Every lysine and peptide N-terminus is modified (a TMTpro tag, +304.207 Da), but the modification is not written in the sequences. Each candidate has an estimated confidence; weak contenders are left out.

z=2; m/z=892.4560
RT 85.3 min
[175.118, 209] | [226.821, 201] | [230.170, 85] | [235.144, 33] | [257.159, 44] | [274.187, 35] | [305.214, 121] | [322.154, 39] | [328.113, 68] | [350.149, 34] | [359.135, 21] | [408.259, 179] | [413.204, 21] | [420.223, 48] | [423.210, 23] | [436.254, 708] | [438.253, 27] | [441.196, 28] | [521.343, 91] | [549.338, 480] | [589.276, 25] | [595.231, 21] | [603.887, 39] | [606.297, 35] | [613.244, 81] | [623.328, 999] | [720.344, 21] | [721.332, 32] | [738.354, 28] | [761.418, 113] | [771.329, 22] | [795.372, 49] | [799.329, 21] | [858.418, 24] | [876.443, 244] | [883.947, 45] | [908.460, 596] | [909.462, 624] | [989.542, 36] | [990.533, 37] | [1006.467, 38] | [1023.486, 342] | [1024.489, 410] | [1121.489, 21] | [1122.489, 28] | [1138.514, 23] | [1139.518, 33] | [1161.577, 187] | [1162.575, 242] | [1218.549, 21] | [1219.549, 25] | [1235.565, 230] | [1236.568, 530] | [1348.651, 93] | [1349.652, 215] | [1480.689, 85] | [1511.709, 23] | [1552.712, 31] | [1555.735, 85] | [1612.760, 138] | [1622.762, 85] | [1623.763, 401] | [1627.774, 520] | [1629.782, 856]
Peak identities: 175.118 is y1 +R, 274.187 is y2 +V, 623.328 is y4 +WY, 738.354 is y5 +D, 795.372 is y6 +G, 908.460 is y7 +I, 1023.486 is y8 +D, 1138.514 is y9 +D, 1235.565 is y10 +P, 1348.651 is y11 +L, 436.254 is b1 +M, 549.338 is b2 +L, 761.418 is b4 +PD, 876.443 is b5 +D, 1161.577 is b8 +IGD, 257.159 is y2-NH3, 420.223 is y3-NH3, 606.297 is y4-NH3, 720.344 is y5-H2O, 721.332 is y5-NH3, 1006.467 is y8-NH3, 1121.489 is y9-NH3, 1218.549 is y10-NH3, 408.259 is a1, 521.343 is a2, 322.154 is WY-CO internal, 328.113 is PDD internal, 350.149 is WY internal, 359.135 is GDW internal, 441.196 is LPDD internal, 613.244 is PDDIGD internal, 305.214 is whole tag, 909.462 is y7 iso1, 1024.489 is y8 iso1, 1122.489 is y9-NH3 iso1, 1162.575 is b8 iso1, 1219.549 is y10-NH3 iso1
Candidates, best first:
1. MLPDDIGDWYVR	99%
Modifications: only the fixed ones
Calculated monoisotopic mass: 1782.8935 Da
Mass error: +2.2 ppm
Measured neutral mass: 1782.897 Da

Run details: The peptides result from digestion with trypsin. Analysis was carried out on Orbitrap Fusion Lumos.